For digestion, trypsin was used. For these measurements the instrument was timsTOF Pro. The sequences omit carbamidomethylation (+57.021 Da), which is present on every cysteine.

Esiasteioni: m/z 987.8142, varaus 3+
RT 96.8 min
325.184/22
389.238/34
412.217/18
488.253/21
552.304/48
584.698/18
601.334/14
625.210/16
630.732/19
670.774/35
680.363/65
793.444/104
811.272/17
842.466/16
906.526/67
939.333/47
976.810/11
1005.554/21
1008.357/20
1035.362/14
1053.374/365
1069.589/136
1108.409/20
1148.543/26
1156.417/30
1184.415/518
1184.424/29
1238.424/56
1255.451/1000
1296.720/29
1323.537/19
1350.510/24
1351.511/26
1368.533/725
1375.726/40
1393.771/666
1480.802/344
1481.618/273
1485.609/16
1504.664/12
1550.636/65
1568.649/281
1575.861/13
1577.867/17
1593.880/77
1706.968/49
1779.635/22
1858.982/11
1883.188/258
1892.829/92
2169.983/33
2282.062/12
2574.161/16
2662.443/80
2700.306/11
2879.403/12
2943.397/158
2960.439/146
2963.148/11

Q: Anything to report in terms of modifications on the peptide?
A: Yes, this peptide has oxidation on M1.

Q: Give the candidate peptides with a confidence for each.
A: M[+15.9949]PYGCGEQNMAILSPNIYILQYLEK, 98%

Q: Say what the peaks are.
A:
int PNI 325.184
y3 389.238
int LSPN 412.217
y4 552.304
int PNIYI 601.334
b5 625.210
y5 680.363
y6 793.444
b7 811.272
y7 906.526
b8 939.333
b9-18 1035.362
b9 1053.374
y8 1069.589
a10 1156.417
b10 1184.415
b11-17 1238.424
b11 1255.451
y10 1296.720
b12-17 1351.511
b12 1368.533
y11 1393.771
y12 1480.802
b13 1481.618
b14-18 1550.636
b14 1568.649
y13-18 1575.861
y13 1593.880
y14 1706.968
b17 1892.829
b20 2282.062
y23-17 2700.306

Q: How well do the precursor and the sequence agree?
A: The error is +2.9 ppm relative to the theoretical m/z of 987.8114.

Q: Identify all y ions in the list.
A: y3, y4, y5, y6, y7, y8, y10, y11, y12, y13 and y14.

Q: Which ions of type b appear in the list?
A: b5, b7, b8, b9, b10, b11, b12, b13, b14, b17 and b20.

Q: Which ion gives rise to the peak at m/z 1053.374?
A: The ion b9 gives the peak at m/z 1053.374; it corresponds to the first 9 residues (MPYGCGEQN), charge 1+.